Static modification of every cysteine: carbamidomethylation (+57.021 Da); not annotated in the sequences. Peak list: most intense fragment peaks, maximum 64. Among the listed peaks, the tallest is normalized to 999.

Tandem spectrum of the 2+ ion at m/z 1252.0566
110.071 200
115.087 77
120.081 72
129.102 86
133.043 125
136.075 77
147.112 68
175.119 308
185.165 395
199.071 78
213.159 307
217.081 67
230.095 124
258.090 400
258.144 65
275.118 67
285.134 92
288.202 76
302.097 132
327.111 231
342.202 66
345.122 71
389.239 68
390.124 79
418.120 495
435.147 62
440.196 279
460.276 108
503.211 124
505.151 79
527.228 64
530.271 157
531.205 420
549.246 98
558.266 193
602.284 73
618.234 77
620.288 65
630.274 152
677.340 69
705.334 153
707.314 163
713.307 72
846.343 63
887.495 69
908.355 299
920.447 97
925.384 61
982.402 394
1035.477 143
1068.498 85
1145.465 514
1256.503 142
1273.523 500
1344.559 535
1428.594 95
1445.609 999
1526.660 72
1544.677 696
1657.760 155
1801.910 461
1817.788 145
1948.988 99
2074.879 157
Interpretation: LVESPCCIVTAQYGW[Dioxidation]SANMER (fairly confident)
Mods: dioxidation on W15
Chemical formula: C105H163N29O36S3
Calculated mass: 2502.0978 Da
Precursor error: +0.4 ppm
Matched intensity: 71%
Bonds covered: 15 of 20
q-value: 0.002
Precursor neutral mass: 2502.099 Da
Order taken from the database: L1-V2, P5-C6, S16-A17, N18-E20
Peaks accounted for: 133.04: immonium C(cam) | 136.08: immonium Y | 175.12: y(1) | 185.17: a(2) | 199.07: int. ES-H2O | 213.16: b(2) | 217.08: int. ES | 230.10: int. PC-CO | 258.09: int. PC | 327.11: int. SPC-H2O | 342.20: b(3) | 345.12: int. SPC | 418.12: int. PCC | 505.15: int. SPCC | 531.21: int. PCCI | 549.25: y(4) | 630.27: int. PCCIV | 707.31: y(6) | 846.34: b(7) | 908.36: y(7)-NH3 | 925.38: y(7) | 982.40: y(8) | 1145.47: y(9) | 1256.50: y(10)-NH3 | 1273.52: y(10) | 1344.56: y(11) | 1428.59: y(12)-NH3 | 1445.61: y(12) | 1526.66: y(13)-H2O | 1544.68: y(13) | 1657.76: y(14) | 1817.79: y(15) | 2074.88: y(17)

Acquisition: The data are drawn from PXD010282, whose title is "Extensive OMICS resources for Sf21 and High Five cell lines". The study's record names Spodoptera frugiperda and Trichoplusia ni. Sample details: strain: Sf21; material: cells; extract: tryptic peptides, high pH reversed-phase prefractionated; method: MaxQuant Andromeda peak list, HCD FTMS. Enzyme: trypsin. Fragment m/z values are singly charged equivalents where a charge could be assigned, and as recorded otherwise.